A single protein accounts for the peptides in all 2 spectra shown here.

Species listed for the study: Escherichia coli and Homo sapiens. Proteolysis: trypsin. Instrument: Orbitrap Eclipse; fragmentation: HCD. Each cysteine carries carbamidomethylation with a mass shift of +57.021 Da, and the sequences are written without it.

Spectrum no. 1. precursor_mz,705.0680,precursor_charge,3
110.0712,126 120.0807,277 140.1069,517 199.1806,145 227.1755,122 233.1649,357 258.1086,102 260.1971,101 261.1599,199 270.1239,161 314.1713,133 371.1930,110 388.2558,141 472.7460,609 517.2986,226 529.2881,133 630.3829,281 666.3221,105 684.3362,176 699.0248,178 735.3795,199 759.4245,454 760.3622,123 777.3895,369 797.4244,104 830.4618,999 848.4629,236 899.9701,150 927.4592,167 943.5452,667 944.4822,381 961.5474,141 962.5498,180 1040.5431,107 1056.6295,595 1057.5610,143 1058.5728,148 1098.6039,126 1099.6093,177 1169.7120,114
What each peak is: {"260.1971": "y2 +LK", "388.2558": "y3 +Q", "517.2986": "y4 +E", "630.3829": "y5 +L", "759.4245": "y6 +E", "830.4618": "y7 +A", "943.5452": "y8 +L", "1056.6295": "y9 +L", "1169.7120": "y10 +I", "261.1599": "b2 +FL", "760.3622": "b6", "944.4822": "b7 +K(prop)", "472.7460": "b7++", "1057.5610": "b8 +I", "529.2881": "b8++", "927.4592": "b7-NH3", "1040.5431": "b8-NH3", "233.1649": "a2", "199.1806": "internal IL-CO", "227.1755": "internal IL", "258.1086": "internal EQ", "314.1713": "internal LAE", "371.1930": "internal LEQ", "120.0807": "imm. F", "1058.5728": "b8 13C"}
Likeliest peptide: FLEQQNK(prop)ILLAELEQLK
Reliability: 0.90

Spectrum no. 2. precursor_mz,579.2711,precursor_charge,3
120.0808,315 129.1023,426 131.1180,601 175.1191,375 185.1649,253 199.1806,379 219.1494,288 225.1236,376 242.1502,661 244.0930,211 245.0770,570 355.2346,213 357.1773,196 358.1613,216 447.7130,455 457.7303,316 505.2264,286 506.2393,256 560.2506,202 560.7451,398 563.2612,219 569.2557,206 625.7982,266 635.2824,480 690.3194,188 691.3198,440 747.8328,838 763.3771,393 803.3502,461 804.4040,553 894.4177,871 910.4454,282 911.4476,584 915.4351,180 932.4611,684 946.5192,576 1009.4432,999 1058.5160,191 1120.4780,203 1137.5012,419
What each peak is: {"175.1191": "y1 +R", "506.2393": "y4 +EMA", "635.2824": "y5 +E", "763.3771": "y6 +K", "894.4177": "y7 +M", "447.7130": "y7++", "1009.4432": "y8 +N(deam)", "505.2264": "y8++", "1137.5012": "y9 +Q", "569.2557": "y9++", "625.7982": "y10++ +I", "690.3194": "y11++ +E", "747.8328": "y12++ +D", "242.1502": "b2 +LQ", "357.1773": "b3 +D", "1120.4780": "y9-NH3", "560.2506": "y9-H2O++", "560.7451": "y9-NH3++", "803.3502": "y13-NH3++", "225.1236": "b2-NH3", "244.0930": "internal QD", "245.0770": "internal DE", "358.1613": "internal DEI"}
Likeliest peptide: LQDEIQN(deam)MKEEMAR
Reliability: 0.99

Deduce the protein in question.
Vimentin (VIM, P08670, Homo sapiens).

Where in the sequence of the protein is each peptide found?
FLEQQNKILLAELEQLK (123-139), LQDEIQNMKEEMAR (365-378).

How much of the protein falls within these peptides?
Covered residues: 31/466 (7%).